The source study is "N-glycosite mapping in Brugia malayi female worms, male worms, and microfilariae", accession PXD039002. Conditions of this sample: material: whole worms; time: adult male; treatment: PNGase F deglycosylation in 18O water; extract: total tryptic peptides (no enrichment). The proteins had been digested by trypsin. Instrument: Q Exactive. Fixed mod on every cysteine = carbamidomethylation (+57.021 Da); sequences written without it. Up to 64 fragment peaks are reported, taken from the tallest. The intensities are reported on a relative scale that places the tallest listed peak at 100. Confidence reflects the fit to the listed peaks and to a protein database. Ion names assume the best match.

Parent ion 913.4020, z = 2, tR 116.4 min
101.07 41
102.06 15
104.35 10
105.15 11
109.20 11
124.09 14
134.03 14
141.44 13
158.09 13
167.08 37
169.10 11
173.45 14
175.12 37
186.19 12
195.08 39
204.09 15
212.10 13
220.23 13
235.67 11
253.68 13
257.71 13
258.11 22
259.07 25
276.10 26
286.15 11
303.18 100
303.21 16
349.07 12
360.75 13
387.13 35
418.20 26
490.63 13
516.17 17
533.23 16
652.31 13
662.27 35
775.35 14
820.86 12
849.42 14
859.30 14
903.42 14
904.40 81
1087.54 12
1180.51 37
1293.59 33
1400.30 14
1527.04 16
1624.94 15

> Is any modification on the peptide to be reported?
Yes, report oxidation on M2.

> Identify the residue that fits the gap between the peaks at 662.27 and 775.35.
The separation is 113.08, consistent with leucine or isoleucine (L/I) at residue mass 113.08.

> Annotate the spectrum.
303.18 [y2], 904.40 [precursor-18^2], 101.07 [a1], 175.12 [y1], 662.27 [y5], 387.13 [b3-17], 276.10 [b2], 418.20 [y3], 259.07 [b2-17], 258.11 [internal QE], 516.17 [b4-17], 533.23 [y4], 102.06 [immonium E], 903.42 [y7], 775.35 [y6], 212.10 [b2-64], 158.09 [y1-17], 286.15 [y2-17]

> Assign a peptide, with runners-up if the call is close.
QM[Oxidation]QELNYQLEDDQR, probability 99%

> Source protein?
Uncharacterized protein (Bm12386, A0A4E9F1V6), residues 1078 to 1091; it is shared, with other genes numbering 1.

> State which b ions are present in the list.
b2.

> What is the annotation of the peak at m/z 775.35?
m/z 775.35 is y6: the last 6 residues (LEDDQR), charge 1+.